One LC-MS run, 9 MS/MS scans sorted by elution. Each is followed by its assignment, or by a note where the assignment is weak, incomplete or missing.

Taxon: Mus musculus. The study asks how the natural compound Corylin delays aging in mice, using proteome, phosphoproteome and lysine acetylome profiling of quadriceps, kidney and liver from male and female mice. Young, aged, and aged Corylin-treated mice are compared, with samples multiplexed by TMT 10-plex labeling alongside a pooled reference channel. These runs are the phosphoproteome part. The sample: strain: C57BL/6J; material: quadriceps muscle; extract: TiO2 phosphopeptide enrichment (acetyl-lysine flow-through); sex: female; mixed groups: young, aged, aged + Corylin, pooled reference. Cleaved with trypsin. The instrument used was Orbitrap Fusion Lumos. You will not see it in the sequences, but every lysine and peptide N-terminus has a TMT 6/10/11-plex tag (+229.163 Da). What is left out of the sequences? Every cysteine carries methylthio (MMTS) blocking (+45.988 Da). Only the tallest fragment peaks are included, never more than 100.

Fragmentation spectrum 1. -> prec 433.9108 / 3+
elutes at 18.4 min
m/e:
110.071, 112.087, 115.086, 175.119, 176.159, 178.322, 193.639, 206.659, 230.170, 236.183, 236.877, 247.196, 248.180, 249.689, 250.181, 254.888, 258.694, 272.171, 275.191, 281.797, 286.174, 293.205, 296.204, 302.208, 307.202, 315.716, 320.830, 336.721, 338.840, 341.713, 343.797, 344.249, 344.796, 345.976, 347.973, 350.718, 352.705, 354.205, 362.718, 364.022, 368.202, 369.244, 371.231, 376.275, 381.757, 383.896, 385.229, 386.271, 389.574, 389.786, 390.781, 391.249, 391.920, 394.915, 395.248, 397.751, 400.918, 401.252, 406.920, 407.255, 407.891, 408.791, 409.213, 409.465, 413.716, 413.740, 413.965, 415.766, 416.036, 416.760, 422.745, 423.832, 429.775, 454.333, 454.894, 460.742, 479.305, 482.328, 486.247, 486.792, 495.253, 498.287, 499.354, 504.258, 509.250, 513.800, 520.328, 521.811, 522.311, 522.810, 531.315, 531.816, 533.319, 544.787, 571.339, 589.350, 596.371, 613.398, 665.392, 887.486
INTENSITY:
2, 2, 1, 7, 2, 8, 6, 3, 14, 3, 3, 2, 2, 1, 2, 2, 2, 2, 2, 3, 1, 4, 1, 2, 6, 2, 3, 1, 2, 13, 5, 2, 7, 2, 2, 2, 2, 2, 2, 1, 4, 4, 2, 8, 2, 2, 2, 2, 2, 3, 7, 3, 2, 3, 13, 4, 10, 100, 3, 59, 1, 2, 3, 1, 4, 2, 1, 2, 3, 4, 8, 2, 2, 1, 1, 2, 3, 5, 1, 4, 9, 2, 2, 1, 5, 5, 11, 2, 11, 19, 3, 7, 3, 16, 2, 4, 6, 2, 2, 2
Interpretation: RINS[Phospho]SGK (98%)
Calculated mass: 1298.7113 Da | Backbone bonds with an ion: 5 of 6 | Protein's organism: Mus musculus
Fragment matches: 112.087 Imm-R-NH3, 193.639 b1++, 230.170 tag ion, 250.181 b2++, 307.202 b3++, 341.713 b4-H3PO4++, 376.275 y1+, 385.229 b5-H3PO4++, 386.271 b1+, 401.252 parent-H3PO4+++, 413.740 b6-H3PO4++, 482.328 b2-NH3+, 499.354 b2+, 520.328 y3+, 589.350 y4-H3PO4+, 596.371 b3-NH3+, 613.398 b3+

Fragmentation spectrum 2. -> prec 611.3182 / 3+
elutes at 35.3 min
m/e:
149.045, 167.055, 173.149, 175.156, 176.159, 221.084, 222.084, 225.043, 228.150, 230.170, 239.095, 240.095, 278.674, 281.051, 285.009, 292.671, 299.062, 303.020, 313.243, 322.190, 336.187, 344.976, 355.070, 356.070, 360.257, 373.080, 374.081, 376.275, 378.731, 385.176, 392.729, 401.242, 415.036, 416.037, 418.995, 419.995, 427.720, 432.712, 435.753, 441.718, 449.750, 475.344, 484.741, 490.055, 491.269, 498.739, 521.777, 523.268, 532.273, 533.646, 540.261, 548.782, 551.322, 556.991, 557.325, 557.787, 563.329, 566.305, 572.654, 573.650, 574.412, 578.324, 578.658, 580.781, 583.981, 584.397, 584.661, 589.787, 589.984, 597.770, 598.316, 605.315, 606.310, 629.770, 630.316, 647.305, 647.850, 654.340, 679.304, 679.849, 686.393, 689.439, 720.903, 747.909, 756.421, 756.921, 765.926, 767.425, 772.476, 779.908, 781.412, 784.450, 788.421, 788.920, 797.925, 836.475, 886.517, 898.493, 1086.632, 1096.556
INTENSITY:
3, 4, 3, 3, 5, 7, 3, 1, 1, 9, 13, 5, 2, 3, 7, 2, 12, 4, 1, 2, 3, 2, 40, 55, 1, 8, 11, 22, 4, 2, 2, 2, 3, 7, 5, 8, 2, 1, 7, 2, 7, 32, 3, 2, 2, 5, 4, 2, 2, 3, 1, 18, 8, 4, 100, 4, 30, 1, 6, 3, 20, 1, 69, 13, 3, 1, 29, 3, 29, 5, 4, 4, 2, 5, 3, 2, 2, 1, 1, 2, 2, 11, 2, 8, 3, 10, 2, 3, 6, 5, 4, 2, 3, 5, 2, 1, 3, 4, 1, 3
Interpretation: S[Phospho]RESLNM[Oxidation]DVVK (90%); SRES[Phospho]LNM[Oxidation]DVVK (5%)
The site of the modification is ambiguous.
Calculated mass: 1830.9316 Da | Backbone bonds with an ion: 7 of 10 | Protein's organism: Mus musculus
Fragment matches for the leading candidate: 228.150 b2-H3PO4++, 230.170 tag ion, 292.671 b3-H3PO4++, 336.187 b4-H3PO4++, 376.275 y1+, 385.176 b4++, 392.729 b5-H3PO4++, 432.712 b5-H2O++, 441.718 b5++, 449.750 b6-H3PO4++, 475.344 y2+, 498.739 b6++, 523.268 b7-H3PO4++, 574.412 y3+, 578.658 parent-H3PO4+++, 580.781 b8-H3PO4++, 589.984 parent-CH4SO+++, 605.315 parent-H2O+++, 629.770 b8++, 630.316 b9-H3PO4++, 679.304 b9++, 679.849 b10-H3PO4++, 689.439 y4+, 772.476 y5-CH4SO+, 784.450 b5-H3PO4+, 836.475 y5+, 886.517 y6-CH4SO+, 898.493 b6-H3PO4+, 1086.632 y8-CH4SO+

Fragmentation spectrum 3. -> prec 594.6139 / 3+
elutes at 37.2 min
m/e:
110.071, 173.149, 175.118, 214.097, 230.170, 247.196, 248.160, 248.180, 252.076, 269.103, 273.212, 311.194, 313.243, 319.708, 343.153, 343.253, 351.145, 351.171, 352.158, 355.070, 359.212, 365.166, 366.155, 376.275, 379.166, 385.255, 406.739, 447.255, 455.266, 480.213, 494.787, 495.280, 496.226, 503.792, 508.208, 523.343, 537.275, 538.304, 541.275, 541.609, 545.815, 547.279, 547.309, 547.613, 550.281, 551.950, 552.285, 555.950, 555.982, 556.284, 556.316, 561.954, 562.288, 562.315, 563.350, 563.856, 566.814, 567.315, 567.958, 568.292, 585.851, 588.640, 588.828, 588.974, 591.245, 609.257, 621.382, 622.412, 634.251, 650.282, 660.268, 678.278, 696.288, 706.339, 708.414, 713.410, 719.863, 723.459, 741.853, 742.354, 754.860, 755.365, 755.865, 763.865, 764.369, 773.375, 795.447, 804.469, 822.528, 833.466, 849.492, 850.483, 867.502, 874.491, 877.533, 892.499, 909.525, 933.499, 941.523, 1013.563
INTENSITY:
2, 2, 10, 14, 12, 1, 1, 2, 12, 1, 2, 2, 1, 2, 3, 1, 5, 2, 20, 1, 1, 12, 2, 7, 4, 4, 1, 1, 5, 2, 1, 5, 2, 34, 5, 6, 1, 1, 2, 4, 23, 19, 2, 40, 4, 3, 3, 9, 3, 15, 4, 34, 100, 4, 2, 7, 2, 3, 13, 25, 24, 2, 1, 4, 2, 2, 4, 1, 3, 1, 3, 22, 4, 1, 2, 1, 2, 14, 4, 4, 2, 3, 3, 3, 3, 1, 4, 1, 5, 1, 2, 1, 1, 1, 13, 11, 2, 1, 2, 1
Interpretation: CETS[Phospho]PPSSPRPLR (98%)
Calculated mass: 1780.8204 Da | Backbone bonds with an ion: 9 of 12 | Protein's organism: Mus musculus
Fragment matches: 175.118 y1+, 230.170 tag ion, 311.194 y5-NH3++, 319.708 y5++, 351.171 a1+, 379.166 b1+, 385.255 y3+, 406.739 y7++, 455.266 y8++, 480.213 a2+, 494.787 y9-H2O++, 495.280 y9-NH3++, 503.792 y9++, 508.208 b2+, 523.343 y4-H2O+, 538.304 y10-H3PO4++, 561.954 parent-H3PO4+++, 588.828 y11-H3PO4++, 591.245 b3-H2O+, 609.257 b3+, 621.382 y5-NH3+, 678.278 b4-H3PO4+, 708.414 y6-NH3+, 755.365 b12-H3PO4++, 755.865 b12-H3PO4++ isotope, 795.447 y7-NH3+, 892.499 y8-NH3+, 909.525 y8+

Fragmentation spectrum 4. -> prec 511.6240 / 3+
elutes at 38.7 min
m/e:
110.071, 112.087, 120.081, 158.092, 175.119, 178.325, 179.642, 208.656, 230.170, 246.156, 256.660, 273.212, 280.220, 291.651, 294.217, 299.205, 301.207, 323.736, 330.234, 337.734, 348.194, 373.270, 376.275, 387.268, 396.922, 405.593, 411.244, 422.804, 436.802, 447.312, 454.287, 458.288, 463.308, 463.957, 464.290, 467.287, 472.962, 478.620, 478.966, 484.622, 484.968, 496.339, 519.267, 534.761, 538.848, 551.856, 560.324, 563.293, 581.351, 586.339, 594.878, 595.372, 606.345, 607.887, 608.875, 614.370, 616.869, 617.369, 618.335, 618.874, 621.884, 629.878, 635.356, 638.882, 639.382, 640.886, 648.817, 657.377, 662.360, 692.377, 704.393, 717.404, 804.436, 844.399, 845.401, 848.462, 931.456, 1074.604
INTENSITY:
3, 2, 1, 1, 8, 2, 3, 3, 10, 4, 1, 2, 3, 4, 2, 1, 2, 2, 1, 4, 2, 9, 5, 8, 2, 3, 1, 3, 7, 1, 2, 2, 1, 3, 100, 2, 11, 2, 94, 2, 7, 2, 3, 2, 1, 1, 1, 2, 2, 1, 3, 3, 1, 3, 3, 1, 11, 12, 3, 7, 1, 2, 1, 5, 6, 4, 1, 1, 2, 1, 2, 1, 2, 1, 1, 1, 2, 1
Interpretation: KSVVFT[Phospho]SAR (95%)
Calculated mass: 1531.8529 Da | Backbone bonds with an ion: 6 of 8 | Protein's organism: Mus musculus
Fragment matches: 112.087 Imm-R-NH3, 120.081 Imm-F, 158.092 y1-NH3+, 175.119 y1+, 230.170 tag ion, 246.156 y2+, 294.217 b1++, 337.734 b2++, 387.268 b3++, 436.802 b4++, 478.966 parent-H3PO4+++, 551.856 b6-H3PO4++, 563.293 y5-H3PO4+, 595.372 b7-H3PO4++, 635.356 b7-H2O++, 662.360 y6-H3PO4+, 848.462 y8-H3PO4+

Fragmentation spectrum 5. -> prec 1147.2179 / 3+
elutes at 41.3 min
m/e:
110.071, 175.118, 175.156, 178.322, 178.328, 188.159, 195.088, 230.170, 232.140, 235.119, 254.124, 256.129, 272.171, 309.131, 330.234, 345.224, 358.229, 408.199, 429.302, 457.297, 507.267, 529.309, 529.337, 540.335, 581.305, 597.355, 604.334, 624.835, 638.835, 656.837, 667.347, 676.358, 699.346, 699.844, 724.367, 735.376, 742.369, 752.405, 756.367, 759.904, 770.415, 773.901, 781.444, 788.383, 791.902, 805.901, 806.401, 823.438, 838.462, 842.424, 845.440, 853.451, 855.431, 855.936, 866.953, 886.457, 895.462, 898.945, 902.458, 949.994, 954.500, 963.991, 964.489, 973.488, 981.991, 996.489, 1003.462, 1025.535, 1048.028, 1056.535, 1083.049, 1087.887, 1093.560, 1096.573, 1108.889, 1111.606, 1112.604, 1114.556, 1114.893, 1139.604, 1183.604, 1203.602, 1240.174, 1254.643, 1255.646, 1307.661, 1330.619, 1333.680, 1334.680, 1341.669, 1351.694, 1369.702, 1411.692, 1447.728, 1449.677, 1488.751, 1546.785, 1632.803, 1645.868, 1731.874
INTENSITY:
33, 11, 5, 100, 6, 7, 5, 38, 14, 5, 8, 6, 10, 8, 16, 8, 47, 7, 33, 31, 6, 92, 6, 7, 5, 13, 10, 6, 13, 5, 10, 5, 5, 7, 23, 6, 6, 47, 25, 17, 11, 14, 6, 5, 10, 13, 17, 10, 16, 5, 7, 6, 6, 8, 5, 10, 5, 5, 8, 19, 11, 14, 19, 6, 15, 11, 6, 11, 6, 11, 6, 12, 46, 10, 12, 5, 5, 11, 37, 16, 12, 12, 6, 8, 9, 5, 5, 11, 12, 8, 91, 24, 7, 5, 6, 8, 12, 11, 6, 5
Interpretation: QVM[Oxidation]GPSGPGFHGNVVSGHPASAATTPGS[Phospho]PSLGR (75%); QVM[Oxidation]GPSGPGFHGNVVSGHPASAATT[Phospho]PGSPSLGR (20%)
The site of the modification is ambiguous.
Protein's organism: Mus musculus
Fragment matches for the leading candidate: 110.071 Imm-H, 175.118 y1+, 195.088 internal-HG, 230.170 tag ion, 232.140 y2+, 235.119 internal-HP, 256.129 internal-PAS, 309.131 internal-HGN, 330.234 a1+, 345.224 y3+, 358.229 b1+, 408.199 internal-HGNV, 429.302 a2+, 457.297 b2+, 529.309 y5+, 540.335 b3-CH4SO+, 597.355 b4-CH4SO+, 604.334 b3+, 676.358 y15-H3PO4++, 699.346 b12++, 699.844 b12++ isotope, 752.405 y8-H3PO4+, 756.367 b13++, 781.444 b6-CH4SO+, 805.901 b14++, 806.401 b14++ isotope, 838.462 b7-CH4SO+, 845.440 b6+, 853.451 y9-H3PO4+, 855.431 b15++, 855.936 b15++ isotope, 898.945 b16++, 902.458 b7+, 954.500 y10-H3PO4+, 1025.535 y11-H3PO4+, 1056.535 b9+, 1096.573 y12-H3PO4+, 1114.556 parent-H3PO4+++, 1114.893 parent-H3PO4+++ isotope, 1139.604 b10-CH4SO+, 1183.604 y13-H3PO4+, 1203.602 b10+, 1254.643 y14-H3PO4+, 1255.646 y14-H3PO4+ isotope, 1333.680 b12-CH4SO+, 1334.680 b12-CH4SO+ isotope, 1351.694 y15-H3PO4+, 1447.728 b13-CH4SO+, 1449.677 y15+, 1488.751 y16-H3PO4+, 1632.803 y18-H3PO4+, 1645.868 b15-CH4SO+, 1731.874 y19-H3PO4+

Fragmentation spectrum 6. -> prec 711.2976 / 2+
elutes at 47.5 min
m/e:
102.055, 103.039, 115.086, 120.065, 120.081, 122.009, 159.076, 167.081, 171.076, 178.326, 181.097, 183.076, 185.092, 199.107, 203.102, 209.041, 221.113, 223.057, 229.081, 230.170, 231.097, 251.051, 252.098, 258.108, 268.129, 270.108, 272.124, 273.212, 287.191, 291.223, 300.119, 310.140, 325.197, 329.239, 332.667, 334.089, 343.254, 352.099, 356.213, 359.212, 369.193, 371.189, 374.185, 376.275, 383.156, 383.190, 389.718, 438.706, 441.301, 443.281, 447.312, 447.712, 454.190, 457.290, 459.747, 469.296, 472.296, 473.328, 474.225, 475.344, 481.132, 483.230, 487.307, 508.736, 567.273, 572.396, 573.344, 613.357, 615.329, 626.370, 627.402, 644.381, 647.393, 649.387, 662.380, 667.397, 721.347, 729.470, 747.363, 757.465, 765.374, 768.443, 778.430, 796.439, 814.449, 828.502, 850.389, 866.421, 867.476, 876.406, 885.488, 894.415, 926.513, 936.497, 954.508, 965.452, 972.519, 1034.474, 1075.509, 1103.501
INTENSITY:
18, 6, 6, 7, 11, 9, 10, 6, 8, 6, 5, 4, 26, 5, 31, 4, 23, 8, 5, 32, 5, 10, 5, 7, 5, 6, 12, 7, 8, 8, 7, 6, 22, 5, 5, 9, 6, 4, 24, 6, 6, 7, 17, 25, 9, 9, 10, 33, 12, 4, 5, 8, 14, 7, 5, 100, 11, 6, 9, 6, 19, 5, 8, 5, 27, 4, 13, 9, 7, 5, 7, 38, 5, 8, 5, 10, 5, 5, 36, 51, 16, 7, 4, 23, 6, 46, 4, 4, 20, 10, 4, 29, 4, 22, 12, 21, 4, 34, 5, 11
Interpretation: GS[Phospho]LPTEASCTT (99%)
Calculated mass: 1420.5818 Da | Backbone bonds with an ion: 8 of 10
Fragment matches: 102.055 y1-H2O+, 120.065 y1+, 203.102 y2-H2O+, 221.113 y2+, 230.170 tag ion, 287.191 b1+, 352.099 y3-H2O+, 356.213 b2-H3PO4+, 454.190 b2+, 469.296 b3-H3PO4+, 567.273 b3+, 667.397 b5-H3PO4+, 747.363 b5-H2O+, 765.374 b5+, 796.439 b6-H3PO4+, 866.421 a6+, 867.476 b7-H3PO4+, 876.406 b6-H2O+, 894.415 b6+, 954.508 b8-H3PO4+, 965.452 b7+, 1034.474 b8-H2O+, 1103.501 b9-H3PO4+

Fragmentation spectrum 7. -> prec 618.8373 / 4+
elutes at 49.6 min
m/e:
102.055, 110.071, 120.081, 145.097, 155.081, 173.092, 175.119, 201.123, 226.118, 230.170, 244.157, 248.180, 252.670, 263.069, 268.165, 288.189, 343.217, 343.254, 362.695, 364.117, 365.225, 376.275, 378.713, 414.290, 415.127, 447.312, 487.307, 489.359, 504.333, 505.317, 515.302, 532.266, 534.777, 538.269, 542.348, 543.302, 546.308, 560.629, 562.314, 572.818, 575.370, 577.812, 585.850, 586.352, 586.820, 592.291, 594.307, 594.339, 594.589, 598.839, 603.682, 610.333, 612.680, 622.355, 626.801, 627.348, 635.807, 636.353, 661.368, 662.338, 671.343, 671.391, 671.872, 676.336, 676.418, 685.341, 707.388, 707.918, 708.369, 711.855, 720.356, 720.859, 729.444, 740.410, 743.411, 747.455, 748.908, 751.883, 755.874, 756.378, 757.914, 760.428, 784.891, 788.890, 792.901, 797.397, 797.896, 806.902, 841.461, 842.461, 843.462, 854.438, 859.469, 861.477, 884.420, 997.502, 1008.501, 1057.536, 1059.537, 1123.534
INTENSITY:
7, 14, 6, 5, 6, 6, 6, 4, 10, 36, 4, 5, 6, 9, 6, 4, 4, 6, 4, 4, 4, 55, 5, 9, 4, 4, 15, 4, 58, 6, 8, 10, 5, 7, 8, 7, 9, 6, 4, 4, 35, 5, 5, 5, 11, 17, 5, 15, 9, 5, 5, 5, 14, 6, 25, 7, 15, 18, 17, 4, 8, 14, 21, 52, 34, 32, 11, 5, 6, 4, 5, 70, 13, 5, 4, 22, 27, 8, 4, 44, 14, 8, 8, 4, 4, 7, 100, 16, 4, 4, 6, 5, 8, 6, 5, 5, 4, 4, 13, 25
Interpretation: KGS[Phospho]EQDSVAATLATAQK (99%)
Calculated mass: 2471.3241 Da | Backbone bonds with an ion: 12 of 16 | Protein's organism: Mus musculus
Fragment matches: 102.055 Imm-E, 145.097 internal-AT-CO, 155.081 internal-AT-H2O, 173.092 internal-AT, 230.170 tag ion, 244.157 y2-NH3++, 252.670 y2++, 288.189 y3++, 365.225 y5-H2O++, 376.275 y1+, 487.307 y2-NH3+, 504.333 y2+, 534.777 b5++, 543.302 b6-H3PO4++, 575.370 y3+, 586.820 b7-H3PO4++, 592.291 b6++, 594.339 parent-H3PO4++++, 594.589 parent-H3PO4++++ isotope, 626.801 b7-H2O++, 635.807 b7++, 636.353 b8-H3PO4++, 671.872 b9-H3PO4++, 676.336 b8-H2O++, 676.418 y4+, 685.341 b8++, 707.388 b10-H3PO4++, 711.855 b9-H2O++, 720.859 b9++, 729.444 y5-H2O+, 747.455 y5+, 756.378 b10++, 757.914 b11-H3PO4++, 797.896 b11-H2O++, 806.902 b11++, 854.438 b12-H2O++

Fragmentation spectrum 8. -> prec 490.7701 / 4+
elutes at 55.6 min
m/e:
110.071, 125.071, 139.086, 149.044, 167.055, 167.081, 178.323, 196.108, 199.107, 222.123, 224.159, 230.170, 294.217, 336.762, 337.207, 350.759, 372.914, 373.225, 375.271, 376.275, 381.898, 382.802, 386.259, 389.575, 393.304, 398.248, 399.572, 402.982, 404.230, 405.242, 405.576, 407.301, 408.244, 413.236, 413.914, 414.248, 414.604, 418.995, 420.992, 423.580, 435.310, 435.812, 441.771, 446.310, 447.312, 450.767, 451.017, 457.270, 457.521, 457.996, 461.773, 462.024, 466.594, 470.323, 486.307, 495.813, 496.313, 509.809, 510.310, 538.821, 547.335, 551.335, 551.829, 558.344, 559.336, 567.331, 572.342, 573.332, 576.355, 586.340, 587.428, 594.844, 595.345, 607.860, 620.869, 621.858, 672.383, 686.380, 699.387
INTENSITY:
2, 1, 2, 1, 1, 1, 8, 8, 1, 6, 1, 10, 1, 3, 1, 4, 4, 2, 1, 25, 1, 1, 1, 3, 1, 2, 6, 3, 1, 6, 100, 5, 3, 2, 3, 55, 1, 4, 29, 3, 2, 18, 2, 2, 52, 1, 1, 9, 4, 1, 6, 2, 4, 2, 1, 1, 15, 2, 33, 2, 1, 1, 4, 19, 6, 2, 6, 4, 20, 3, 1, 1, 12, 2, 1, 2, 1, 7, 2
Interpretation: KLLGCTS[Phospho]PEAK (65%); KLLGCT[Phospho]SPEAK (35%)
The site of the modification is ambiguous.
Protein's organism: Mus musculus
Fragment matches for the leading candidate: 224.159 y2++, 230.170 tag ion, 294.217 b1++, 337.207 y4++, 350.759 b2++, 376.275 y1+, 407.301 b3++, 435.812 b4++, 447.312 y2+, 510.310 b5++, 551.829 b6-H2O++, 558.344 y3-H2O+, 576.355 y3+, 587.428 b1+, 595.345 b7-H3PO4++

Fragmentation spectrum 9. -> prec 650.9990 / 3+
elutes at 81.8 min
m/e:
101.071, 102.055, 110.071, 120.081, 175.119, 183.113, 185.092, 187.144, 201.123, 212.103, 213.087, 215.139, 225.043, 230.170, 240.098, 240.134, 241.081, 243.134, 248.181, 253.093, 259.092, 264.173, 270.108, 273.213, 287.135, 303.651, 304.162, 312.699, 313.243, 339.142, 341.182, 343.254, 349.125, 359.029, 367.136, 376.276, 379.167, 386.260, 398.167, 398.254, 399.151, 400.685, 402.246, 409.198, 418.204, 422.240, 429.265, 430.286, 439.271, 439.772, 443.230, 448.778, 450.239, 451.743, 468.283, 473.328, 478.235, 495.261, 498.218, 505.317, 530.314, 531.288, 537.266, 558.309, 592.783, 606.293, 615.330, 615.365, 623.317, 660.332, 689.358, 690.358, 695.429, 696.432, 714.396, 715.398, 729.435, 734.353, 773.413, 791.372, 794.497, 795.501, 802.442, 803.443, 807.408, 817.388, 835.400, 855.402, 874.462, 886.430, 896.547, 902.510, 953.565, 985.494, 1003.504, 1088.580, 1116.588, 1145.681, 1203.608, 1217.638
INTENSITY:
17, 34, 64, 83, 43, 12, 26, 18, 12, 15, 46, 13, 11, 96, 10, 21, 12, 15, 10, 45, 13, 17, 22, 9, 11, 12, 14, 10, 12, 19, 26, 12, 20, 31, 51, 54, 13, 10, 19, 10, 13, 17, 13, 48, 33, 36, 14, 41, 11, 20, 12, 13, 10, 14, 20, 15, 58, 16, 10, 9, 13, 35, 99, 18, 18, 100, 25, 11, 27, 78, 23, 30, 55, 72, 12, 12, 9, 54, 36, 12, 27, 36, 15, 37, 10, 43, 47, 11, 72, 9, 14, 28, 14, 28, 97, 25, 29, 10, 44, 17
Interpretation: CVQQTIETIEENIR (99%)
Calculated mass: 1949.9753 Da | Backbone bonds with an ion: 12 of 13 | Protein's organism: Mus musculus
Fragment matches: 101.071 Imm-Q, 102.055 Imm-E, 175.119 y1+, 230.170 tag ion, 379.167 b1+, 402.246 y3+, 450.239 a2+, 478.235 b2+, 531.288 y4+, 606.293 b3+, 660.332 y5+, 734.353 b4+, 773.413 y6+, 807.408 a5+, 817.388 b5-H2O+, 835.400 b5+, 874.462 y7+, 985.494 y8-H2O+, 1003.504 y8+, 1116.588 y9+, 1217.638 y10+